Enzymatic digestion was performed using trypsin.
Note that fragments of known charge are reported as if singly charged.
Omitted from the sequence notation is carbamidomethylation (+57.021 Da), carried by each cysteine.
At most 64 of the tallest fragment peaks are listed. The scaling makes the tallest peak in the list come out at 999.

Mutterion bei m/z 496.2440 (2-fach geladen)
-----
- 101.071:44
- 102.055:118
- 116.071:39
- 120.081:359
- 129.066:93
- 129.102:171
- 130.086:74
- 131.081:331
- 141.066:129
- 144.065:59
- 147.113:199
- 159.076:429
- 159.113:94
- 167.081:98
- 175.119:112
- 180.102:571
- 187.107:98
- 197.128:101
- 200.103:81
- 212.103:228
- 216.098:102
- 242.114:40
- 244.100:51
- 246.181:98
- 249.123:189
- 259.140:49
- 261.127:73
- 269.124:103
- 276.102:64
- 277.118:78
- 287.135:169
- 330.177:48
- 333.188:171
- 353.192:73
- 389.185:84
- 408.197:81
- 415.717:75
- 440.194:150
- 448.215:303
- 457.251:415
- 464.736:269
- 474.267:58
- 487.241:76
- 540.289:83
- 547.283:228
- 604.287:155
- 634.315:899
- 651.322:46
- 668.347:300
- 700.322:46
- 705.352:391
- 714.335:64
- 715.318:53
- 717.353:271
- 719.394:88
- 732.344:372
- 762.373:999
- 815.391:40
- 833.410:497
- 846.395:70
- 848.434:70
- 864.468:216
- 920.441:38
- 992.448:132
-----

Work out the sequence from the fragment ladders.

Precursor (2+) at m/z 496.2440: neutral mass 990.473 Da.

y series from the C-terminal end, starting value H2O + H+ (19.018):
y1 175.119: +156.101 = R
y3 333.188: +158.069 = a mass that would fit A + S, or G + T
y4 448.215: +115.027 = D
y5 547.283: +99.068 = V
y6 634.315: +87.032 = S
y7 705.352: +71.037 = A
y8 762.373: +57.021 = G
y9 833.410: +71.037 = A
y10 920.441: +87.031 = S
Subtract the last y ion from the whole peptide (MH+): 71.04 = A

b-ion ladder, read starting at the N-terminus, from a single proton (1.007):
b2 159.076: +158.069 = a mass that would fit A + S, or G + T
b(n) 287.135: +128.059 = a mass that would fit Q, or A + G

These singly charged ions give only part of the sequence: ASAGASVD[158.069 Da]R.

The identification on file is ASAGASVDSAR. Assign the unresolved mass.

Gap 158.069 -> SA (158.069)
Peptide mass: 990.473 Da (calculated).

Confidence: 99%
Identified fragments:
101.071,int. AG-CO
129.066,int. AG
131.081,a2
141.066,b2-H2O
159.076,b2
159.113,int. SV-CO
175.119,y1
187.107,int. SV
200.103,int. AGA
212.103,b3-H2O
216.098,int. SAG
259.140,a4
269.124,b4-H2O
287.135,b4
333.188,y3
448.215,y4
487.241,precursor-H2O^2
547.283,y5
634.315,y6
705.352,y7
762.373,y8
833.410,y9
920.441,y10